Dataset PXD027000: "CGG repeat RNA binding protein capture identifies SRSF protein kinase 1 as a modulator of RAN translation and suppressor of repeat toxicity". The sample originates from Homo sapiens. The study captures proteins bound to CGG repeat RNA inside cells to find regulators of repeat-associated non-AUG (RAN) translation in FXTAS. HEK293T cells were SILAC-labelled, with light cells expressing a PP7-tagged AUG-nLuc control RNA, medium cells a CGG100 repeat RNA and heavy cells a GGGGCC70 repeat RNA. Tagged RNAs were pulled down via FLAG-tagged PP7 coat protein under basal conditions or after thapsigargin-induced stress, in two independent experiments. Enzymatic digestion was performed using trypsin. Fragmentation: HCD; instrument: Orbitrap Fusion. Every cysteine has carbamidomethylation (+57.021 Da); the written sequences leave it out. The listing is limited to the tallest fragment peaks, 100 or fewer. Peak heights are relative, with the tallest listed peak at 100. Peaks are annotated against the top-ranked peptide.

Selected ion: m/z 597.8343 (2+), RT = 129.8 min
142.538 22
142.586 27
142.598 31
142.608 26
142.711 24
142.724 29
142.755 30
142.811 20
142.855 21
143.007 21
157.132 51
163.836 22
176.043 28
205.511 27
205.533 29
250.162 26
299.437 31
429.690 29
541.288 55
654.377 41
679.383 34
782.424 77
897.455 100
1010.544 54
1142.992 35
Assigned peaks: 782.424 is y7, 897.455 is y8, 1010.544 is y9, 541.288 is b5, 654.377 is b6, 157.132 is a2
Best candidate: ALLDQLMGTAR[Label:13C(6)], probability 99%
Modifications: a heavy SILAC label on R11
Monoisotopic mass: 1193.6534 Da
Bonds covered: 5 of 10
From protein: Putative RNA-binding protein Luc7-like 1 (LUC7L, Q9NQ29)
Protein positions: 9-19
Taxon: Homo sapiens
Order taken from the database: A1-L2, M7-R11